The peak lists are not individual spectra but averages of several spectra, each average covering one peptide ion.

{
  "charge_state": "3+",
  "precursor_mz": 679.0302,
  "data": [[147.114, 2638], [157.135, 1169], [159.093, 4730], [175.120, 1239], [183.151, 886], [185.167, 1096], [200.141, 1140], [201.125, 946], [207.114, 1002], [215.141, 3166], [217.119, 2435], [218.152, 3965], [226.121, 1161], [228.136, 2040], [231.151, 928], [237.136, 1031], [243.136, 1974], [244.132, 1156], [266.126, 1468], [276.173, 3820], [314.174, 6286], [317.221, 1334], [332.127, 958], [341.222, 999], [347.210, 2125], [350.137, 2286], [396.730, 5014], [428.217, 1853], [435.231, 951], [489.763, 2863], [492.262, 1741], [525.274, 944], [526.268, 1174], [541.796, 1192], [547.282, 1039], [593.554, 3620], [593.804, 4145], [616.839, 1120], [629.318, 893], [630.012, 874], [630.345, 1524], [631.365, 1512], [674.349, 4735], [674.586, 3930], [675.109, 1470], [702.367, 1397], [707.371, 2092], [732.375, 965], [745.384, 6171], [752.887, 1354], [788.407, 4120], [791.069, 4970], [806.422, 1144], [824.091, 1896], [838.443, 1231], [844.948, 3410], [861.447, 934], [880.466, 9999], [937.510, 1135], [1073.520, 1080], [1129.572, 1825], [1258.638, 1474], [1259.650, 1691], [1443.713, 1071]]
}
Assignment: FKAIATPDRAAFDQWVAK
Assignment confidence: almost certain, 99%
Molecular formula: C95H143N25O25
Theoretical neutral mass: 2034.0687 Da
Share of listed intensity explained: 32%
Residues the ladder does not order: P7-D13, Q14-W15
Annotated peaks: 147.114 (y1), 218.152 (y2), 317.221 (y3), 631.365 (y5), 702.367 (y12²⁺), 752.887 (y13²⁺), 788.407 (y14²⁺), 844.948 (y15²⁺), 880.466 (y16²⁺), 630.012 (y17³⁺), 276.173 (b2), 347.210 (b3), 200.141 (y2-H2O), 201.125 (y2-NH3), 159.093 (Imm-W), 630.345 (y17³⁺ M+1)

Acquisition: In terms of species, the sample is from Escherichia coli. Fragmented using HCD.